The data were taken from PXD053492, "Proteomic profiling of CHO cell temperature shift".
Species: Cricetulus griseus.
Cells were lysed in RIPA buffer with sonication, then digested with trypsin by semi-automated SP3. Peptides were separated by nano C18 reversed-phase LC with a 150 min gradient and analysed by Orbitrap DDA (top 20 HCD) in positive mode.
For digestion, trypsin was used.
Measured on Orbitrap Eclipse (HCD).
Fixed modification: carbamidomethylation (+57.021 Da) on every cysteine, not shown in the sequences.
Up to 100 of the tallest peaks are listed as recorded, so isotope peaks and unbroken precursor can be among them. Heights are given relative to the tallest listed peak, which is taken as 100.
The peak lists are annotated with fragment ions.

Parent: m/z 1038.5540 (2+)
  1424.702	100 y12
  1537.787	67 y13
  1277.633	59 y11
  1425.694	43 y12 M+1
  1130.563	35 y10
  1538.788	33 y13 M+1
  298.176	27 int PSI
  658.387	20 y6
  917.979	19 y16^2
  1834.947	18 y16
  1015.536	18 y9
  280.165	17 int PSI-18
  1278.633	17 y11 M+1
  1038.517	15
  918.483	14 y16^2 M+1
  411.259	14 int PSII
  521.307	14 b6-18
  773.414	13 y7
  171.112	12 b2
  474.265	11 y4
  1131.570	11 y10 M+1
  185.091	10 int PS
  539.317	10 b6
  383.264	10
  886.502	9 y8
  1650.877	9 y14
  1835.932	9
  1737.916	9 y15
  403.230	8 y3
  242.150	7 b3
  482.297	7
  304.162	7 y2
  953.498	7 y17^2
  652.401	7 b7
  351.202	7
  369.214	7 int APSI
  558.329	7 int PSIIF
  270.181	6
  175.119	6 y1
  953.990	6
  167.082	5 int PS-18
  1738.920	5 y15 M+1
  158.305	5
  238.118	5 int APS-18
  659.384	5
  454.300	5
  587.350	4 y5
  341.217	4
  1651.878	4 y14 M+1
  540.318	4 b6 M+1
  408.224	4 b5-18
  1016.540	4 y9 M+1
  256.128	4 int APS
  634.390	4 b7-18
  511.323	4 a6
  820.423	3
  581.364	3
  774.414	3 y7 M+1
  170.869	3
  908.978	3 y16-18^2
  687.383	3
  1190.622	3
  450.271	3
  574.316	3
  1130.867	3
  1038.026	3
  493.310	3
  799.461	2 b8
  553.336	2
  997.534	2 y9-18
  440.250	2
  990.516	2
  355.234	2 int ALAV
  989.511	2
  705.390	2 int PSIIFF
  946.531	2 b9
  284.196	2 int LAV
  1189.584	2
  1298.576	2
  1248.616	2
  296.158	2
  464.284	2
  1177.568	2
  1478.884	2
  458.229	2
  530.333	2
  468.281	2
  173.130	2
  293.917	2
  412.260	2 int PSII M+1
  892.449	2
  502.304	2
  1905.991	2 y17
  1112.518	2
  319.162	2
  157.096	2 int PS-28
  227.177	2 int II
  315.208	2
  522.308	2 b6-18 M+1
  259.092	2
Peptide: AVAPSIIFFDELDALAVER
Estimated confidence: very strong
Monoisotopic mass: 2075.0939 Da; Intensity explained: 83%; Backbone bonds with an ion: 17 of 18; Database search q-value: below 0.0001; Measured neutral mass: 2075.093 Da